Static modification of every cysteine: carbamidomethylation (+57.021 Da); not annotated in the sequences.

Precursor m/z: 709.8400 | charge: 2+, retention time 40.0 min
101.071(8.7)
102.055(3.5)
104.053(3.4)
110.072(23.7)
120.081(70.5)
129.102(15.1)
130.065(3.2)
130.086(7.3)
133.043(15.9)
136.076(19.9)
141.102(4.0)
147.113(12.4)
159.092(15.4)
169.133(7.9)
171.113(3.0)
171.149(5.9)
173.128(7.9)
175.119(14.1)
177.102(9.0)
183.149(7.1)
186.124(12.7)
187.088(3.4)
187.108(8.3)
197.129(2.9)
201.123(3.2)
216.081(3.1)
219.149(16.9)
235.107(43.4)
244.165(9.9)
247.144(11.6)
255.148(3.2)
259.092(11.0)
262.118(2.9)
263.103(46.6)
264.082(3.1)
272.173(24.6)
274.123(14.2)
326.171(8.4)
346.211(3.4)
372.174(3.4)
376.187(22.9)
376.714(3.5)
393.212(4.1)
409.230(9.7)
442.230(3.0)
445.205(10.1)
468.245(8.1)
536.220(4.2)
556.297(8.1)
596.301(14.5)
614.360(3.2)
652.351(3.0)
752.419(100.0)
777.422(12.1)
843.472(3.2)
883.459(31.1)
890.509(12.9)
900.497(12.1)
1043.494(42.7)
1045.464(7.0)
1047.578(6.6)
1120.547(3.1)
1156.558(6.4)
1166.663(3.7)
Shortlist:
#1 DFLCMPVFHPR (99%)
Modifications: only the fixed ones
Molecular formula: C65H95N17O15S2
Monoisotopic mass: 1417.6635 Da
Share of listed intensity explained: 63%
Bond coverage: 8 of 10
From protein: Protein arginine N-methyltransferase 5 (PRMT5, O14744)
Taxon: Homo sapiens
Fragment matches:
101.071(8.7) ?
102.055(3.5) ?
104.053(3.4) imm(M)
110.072(23.7) imm(H)
120.081(70.5) imm(F)
129.102(15.1) ?
130.065(3.2) ?
130.086(7.3) ?
133.043(15.9) imm(C(cam))
136.076(19.9) ?
141.102(4.0) ?
147.113(12.4) ?
159.092(15.4) ?
169.133(7.9) int(PV-CO)
171.113(3.0) ?
171.149(5.9) ?
173.128(7.9) ?
175.119(14.1) y1+
177.102(9.0) ?
183.149(7.1) ?
186.124(12.7) ?
187.088(3.4) ?
187.108(8.3) ?
197.129(2.9) int(PV)
201.123(3.2) ?
216.081(3.1) ?
219.149(16.9) int(VF-CO)
235.107(43.4) a2+
244.165(9.9) ?
247.144(11.6) int(VF)
255.148(3.2) y2-NH3+
259.092(11.0) ?
262.118(2.9) ?
263.103(46.6) b2+
264.082(3.1) ?
272.173(24.6) y2+
274.123(14.2) int(LC)
326.171(8.4) ?
346.211(3.4) ?
372.174(3.4) ?
376.187(22.9) b3+
376.714(3.5) y6++
393.212(4.1) ?
409.230(9.7) y3+
442.230(3.0) y7++
445.205(10.1) ?
468.245(8.1) ?
536.220(4.2) b4+
556.297(8.1) y4+
596.301(14.5) ?
614.360(3.2) ?
652.351(3.0) ?
752.419(100.0) y6+
777.422(12.1) ?
843.472(3.2) ?
883.459(31.1) y7+
890.509(12.9) ?
900.497(12.1) ?
1043.494(42.7) y8+
1045.464(7.0) ?
1047.578(6.6) ?
1120.547(3.1) ?
1156.558(6.4) ?
1166.663(3.7) ?

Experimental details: The analysed material came from Homo sapiens. Sample conditions: run type: fraction series; strain: Hep3B; material: cells; health: hepatocellular carcinoma; method: Q Exactive, data-dependent LC-MS/MS; fraction: fraction 16. Ion dissociation was performed by HCD.